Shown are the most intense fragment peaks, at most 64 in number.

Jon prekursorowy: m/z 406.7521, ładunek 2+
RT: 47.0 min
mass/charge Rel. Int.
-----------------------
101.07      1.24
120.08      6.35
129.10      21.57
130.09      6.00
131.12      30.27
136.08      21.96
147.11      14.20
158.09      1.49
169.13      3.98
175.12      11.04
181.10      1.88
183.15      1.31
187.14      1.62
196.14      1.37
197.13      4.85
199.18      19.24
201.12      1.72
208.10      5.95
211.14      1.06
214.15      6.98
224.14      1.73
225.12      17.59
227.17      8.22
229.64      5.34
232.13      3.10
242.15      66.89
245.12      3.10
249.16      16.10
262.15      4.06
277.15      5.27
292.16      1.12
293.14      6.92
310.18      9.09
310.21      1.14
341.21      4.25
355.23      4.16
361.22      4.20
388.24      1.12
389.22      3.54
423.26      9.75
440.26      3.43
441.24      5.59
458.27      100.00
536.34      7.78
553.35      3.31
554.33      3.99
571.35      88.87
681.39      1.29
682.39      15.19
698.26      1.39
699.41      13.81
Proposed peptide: LQLPVSR [99%]
Calculated mass: 811.4916 Da; Precursor mass error: -2.4 ppm; Share of listed intensity explained: 64%; Bond coverage: 6 of 6; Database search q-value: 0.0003; Protein match: Uncharacterized response regulatory protein VC_A0850 (VC_A0850, Q9KL96); Residues: 246-252; Organism: Vibrio cholerae
Annotated peaks:
- imm(Q), 101.07
- y1-NH3, 158.09
- internal PV-CO, 169.13
- y1, 175.12
- internal LP-CO, 183.15
- internal PV, 197.13
- internal LP, 211.14
- a2, 214.15
- b2-H2O, 224.14
- b2-NH3, 225.12
- y4++, 229.64
- b2, 242.15
- y2-NH3, 245.12
- y2, 262.15
- y6-H2O++, 341.21
- b3, 355.23
- y3, 361.22
- y4-H2O, 440.26
- y4-NH3, 441.24
- y4, 458.27
- y5-H2O, 553.35
- y5-NH3, 554.33
- y5, 571.35
- y6-NH3, 682.39
- y6, 699.41

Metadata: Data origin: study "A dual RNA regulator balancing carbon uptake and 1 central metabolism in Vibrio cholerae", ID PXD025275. Sample organism: Vibrio cholerae O1 biovar El Tor str. N16961. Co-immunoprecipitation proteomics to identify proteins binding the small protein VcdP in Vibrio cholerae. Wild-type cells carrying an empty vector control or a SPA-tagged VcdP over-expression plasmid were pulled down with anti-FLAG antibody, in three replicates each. Experimental condition: material: cell lysate immunoprecipitate; genotype: wild type with SPA-tagged vcdP over-expression plasmid; treatment: anti-FLAG pull-down; medium: LB; time: mid-log phase. Proteolysis was carried out with trypsin. Fragmentation was carried out by HCD, with Q Exactive Plus as the instrument.